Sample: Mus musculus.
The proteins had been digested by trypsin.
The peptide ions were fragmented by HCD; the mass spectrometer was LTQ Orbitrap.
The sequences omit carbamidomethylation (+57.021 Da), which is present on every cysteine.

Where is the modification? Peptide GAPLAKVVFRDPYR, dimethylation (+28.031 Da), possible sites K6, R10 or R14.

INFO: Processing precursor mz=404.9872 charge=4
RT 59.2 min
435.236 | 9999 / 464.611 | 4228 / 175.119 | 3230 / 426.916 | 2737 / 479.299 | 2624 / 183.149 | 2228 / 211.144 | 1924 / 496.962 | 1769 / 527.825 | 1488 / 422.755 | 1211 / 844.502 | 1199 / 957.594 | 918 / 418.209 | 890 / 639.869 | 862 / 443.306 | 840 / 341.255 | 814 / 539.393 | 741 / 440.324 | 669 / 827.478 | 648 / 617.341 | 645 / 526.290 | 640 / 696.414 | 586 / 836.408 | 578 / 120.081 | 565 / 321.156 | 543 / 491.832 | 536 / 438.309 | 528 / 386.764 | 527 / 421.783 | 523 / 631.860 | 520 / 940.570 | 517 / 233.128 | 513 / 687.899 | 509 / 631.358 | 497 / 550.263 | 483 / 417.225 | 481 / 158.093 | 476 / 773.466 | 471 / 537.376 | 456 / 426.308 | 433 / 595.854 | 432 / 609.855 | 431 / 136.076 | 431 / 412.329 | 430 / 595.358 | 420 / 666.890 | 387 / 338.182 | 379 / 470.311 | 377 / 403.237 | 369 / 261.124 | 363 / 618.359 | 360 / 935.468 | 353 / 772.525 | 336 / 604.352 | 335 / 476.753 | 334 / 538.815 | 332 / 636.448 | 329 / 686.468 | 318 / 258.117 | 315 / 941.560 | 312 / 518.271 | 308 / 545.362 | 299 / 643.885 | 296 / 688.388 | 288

A fit to y7²⁺ at 476.753 and y8²⁺ at 526.290 is obtained with K6 and not with R10. On the basis of y1 at 175.119, y3 at 435.236 and y8²⁺ at 526.290, the site that fits is K6, not R14. With the modification at K6, the peptide reads GAPLAK(+28.03)VVFRDPYR.

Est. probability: 90%
Ions assigned:
imm. F	120.081
imm. Y	136.076
y1-NH3	158.093
y1	175.119
internal PL-CO	183.149
internal PL	211.144
internal PY-CO	233.128
internal PY	261.124
y2-NH3	321.156
y2	338.182
internal LAK(+28.03)	341.255
y9³⁺	403.237
y3-H2O	417.225
y3-NH3	418.209
internal AK(+28.03)VV	426.308
y10³⁺	426.916
y3	435.236
internal PLAK(+28.03)	438.309
internal LAK(+28.03)V	440.324
y11³⁺	464.611
y7²⁺	476.753
y12³⁺	496.962
internal VFRD	518.271
y8²⁺	526.290
internal PLAK(+28.03)V	537.376
y4	550.263
y9²⁺	604.352
y10-NH3²⁺	631.358
y10-NH3²⁺ M+1	631.860
internal PLAK(+28.03)VV	636.448
y10²⁺	639.869
y11-NH3²⁺	687.899
y11²⁺	696.414
y6-NH3	836.408
y7-NH3	935.468